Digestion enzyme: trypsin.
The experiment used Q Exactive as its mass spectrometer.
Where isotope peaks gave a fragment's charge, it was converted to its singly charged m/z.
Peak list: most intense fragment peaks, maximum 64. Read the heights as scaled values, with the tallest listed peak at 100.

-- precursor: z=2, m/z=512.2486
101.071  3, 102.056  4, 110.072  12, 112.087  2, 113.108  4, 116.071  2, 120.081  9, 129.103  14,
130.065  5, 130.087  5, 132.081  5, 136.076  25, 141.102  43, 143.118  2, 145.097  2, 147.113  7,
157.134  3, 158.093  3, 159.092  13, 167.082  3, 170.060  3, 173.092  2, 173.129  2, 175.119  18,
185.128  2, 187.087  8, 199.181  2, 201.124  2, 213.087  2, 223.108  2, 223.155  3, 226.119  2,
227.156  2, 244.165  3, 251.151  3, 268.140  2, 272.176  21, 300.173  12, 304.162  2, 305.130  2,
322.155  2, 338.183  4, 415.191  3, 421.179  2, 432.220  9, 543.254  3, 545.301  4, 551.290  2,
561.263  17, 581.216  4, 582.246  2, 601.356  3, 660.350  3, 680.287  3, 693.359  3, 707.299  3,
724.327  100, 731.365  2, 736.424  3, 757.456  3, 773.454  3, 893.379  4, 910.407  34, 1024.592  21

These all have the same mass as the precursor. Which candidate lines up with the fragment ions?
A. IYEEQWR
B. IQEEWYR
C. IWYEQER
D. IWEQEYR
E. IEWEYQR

Candidate C, IWYEQER. Looking at matched b and y ions, we get 2 for A, 3 for B, 7 for C, 5 for D and 2 for E.

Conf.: almost certain, 99%
Identified fragments: y1 (175.119), y2 (304.162), y3 (432.220), y4 (561.263), y5 (724.327), y6 (910.407), b2 (300.173), y1-17 (158.093), y3-17 (415.191), y4-18 (543.254), y5-17 (707.299), y6-17 (893.379), a2 (272.176), imm(Q) (101.071), imm(E) (102.056), imm(R-17) (112.087), imm(Y) (136.076), imm(W) (159.092)